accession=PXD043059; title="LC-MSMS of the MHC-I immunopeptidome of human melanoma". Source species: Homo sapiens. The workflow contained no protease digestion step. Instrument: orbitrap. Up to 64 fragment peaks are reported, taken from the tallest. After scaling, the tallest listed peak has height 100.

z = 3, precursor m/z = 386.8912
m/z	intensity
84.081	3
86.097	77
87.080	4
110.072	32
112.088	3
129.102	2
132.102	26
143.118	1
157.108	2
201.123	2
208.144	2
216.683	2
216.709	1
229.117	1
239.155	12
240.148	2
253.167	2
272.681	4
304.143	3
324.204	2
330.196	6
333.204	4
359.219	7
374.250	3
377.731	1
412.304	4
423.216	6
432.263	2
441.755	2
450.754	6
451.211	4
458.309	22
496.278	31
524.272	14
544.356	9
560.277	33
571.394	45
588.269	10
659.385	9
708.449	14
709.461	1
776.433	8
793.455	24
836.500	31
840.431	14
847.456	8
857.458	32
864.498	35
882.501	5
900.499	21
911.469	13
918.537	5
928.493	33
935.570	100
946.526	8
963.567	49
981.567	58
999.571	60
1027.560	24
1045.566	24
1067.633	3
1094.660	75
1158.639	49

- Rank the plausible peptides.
  RM(+15.99)FHIRAVI, firm

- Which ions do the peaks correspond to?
  132.10 -> y1 | 458.31 -> y4 | 571.39 -> y5 | 708.45 -> y6 | 304.14 -> b2 | 451.21 -> b3 | 588.27 -> b4 | 857.46 -> b6 | 928.49 -> b7 | 1027.56 -> b8 | 524.27 -> b4-CH4SO | 793.46 -> b6-CH4SO | 840.43 -> b6-NH3 | 864.50 -> b7-CH4SO | 911.47 -> b7-NH3 | 963.57 -> b8-CH4SO | 423.22 -> a3 | 560.28 -> a4 | 900.50 -> a7 | 999.57 -> a8 | 86.10 -> Imm-L/I | 110.07 -> Imm-H | 112.09 -> Imm-R-NH3

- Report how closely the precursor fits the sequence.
  Calculation gives m/z 386.8903, hence an error of +2.2 ppm.

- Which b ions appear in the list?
  b2, b3, b4, b6, b7 and b8.